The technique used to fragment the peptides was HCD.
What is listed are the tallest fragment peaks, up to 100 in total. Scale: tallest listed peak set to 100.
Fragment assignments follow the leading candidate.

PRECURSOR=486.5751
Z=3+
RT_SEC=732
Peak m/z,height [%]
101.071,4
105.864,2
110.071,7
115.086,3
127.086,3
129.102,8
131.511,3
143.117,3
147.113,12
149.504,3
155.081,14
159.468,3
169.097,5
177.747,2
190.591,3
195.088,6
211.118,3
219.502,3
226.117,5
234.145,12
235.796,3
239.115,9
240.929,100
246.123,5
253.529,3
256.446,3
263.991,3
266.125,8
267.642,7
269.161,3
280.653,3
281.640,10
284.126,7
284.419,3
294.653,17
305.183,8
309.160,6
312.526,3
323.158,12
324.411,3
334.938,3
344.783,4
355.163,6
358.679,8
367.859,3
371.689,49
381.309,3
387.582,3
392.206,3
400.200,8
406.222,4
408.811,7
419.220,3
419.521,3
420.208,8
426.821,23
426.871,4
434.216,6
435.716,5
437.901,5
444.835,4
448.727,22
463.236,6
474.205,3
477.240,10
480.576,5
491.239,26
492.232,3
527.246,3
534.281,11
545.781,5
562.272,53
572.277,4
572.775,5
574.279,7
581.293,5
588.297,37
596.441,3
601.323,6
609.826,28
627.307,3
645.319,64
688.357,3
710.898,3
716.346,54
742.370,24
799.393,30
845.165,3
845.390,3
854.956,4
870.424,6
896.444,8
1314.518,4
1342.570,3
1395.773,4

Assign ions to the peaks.
147.113 (y1 +K) | 234.145 (y2 +S) | 305.183 (y3 +A) | 420.208 (y4 +D) | 588.297 (y6 +PA) | 294.653 (y6(2+)) | 645.319 (y7 +G) | 323.158 (y7(2+)) | 742.370 (y8 +P) | 371.689 (y8(2+)) | 799.393 (y9 +G) | 400.200 (y9(2+)) | 896.444 (y10 +P) | 448.727 (y10(2+)) | 581.293 (y13(2+) +HGA) | 169.097 (b2 +AP) | 434.216 (b4 +QH) | 491.239 (b5 +G) | 246.123 (b5(2+)) | 562.272 (b6 +A) | 281.640 (b6(2+)) | 716.346 (b8 +PG) | 358.679 (b8(2+)) | 870.424 (b10 +PG) | 435.716 (b10(2+)) | 129.102 (y1-H2O) | 627.307 (y7-H2O) | 572.277 (y13-H2O(2+)) | 572.775 (y13-NH3(2+)) | 474.205 (b5-NH3) | 269.161 (a3) | 406.222 (a4) | 534.281 (a6) | 688.357 (a8) | 480.576 (p-H2O(3+)) | 127.086 (int(PG-CO)) | 155.081 (int(PG)) | 195.088 (int(HG)) | 226.117 (int(PQ)) | 266.125 (int(QH)) | 284.126 (int(PAD)) | 355.163 (int(PADA)) | 101.071 (Q immonium) | 110.071 (H immonium)

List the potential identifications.
APQHGAPGPGPADASK (very strong)

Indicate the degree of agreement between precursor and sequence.
We calculate m/z 486.5759, so the error is -1.7 ppm.